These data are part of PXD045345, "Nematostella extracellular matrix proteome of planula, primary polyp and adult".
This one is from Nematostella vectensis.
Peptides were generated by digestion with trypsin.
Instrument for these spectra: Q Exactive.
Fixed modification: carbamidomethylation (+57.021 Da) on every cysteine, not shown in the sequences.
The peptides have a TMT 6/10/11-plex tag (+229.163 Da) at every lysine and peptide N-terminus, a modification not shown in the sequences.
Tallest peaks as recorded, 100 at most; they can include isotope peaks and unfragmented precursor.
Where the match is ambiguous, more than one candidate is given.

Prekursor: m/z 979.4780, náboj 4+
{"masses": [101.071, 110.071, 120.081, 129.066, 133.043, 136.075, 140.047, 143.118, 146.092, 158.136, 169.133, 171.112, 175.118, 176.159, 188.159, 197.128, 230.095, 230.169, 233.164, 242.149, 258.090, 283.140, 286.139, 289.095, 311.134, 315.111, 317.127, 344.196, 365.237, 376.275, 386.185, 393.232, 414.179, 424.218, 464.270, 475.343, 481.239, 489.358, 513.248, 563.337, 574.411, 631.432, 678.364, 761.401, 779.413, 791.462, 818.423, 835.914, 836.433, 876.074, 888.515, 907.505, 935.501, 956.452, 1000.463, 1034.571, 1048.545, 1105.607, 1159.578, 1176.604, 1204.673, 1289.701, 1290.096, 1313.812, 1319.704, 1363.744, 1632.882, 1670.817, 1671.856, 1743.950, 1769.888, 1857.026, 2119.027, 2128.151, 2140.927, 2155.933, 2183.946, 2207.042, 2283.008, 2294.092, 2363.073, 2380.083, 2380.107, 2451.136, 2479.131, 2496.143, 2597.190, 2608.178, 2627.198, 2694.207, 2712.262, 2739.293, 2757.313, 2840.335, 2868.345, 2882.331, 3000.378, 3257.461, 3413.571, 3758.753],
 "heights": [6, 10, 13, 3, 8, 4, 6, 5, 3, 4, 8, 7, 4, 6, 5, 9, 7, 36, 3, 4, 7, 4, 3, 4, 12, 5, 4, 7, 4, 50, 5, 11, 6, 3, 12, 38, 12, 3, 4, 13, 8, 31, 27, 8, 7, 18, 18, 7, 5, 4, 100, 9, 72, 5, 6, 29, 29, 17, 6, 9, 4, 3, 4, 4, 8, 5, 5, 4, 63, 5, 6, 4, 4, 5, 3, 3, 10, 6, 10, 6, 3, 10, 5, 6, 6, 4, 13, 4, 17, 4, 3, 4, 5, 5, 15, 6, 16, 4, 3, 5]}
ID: YAVDTGVVAVDTDSSSYGEVPVFIQCPCGVVK plus a calcium ion in place of two protons (+37.947 Da), site not determined 90%
What each peak is: y1 376.275; y2 475.343; y3 574.411; y4 631.432; y5 791.462; y6 888.515; y7 1048.545; y8 1176.604; y12 1632.882; y16 2119.027; y19 2380.107; b1 393.232; b2 464.270; b3 563.337; b4 678.364; b5 779.413; b6 836.433; b7 935.501; b8 1034.571; b9 1105.607; b10 1204.673; b11 1319.704; b19 2183.946; b20 2283.008; b21 2380.083; b22 2479.131; b24 2739.293; y8-NH3 1159.578; y19-NH3 2363.073; y22-NH3 2694.207; b5-H2O 761.401; b6-H2O 818.423; b23-H2O 2608.178; a1 365.237; a7 907.505; a22 2451.136; int(AV-CO) 143.118; int(VP-CO) 169.133; int(AV) 171.112; int(VP) 197.128; int(CP-CO) 230.095; int(IQ) 242.149; int(CP) 258.090; int(AVD) 286.139; int(QC) 289.095; int(PCG) 315.111; int(CGV) 317.127; int(PVF) 344.196; int(PCGV) 414.179; int(PCGVV) 513.248; Q immonium 101.071; F immonium 120.081; C(cam) immonium 133.043; Y immonium 136.075; whole tag 230.169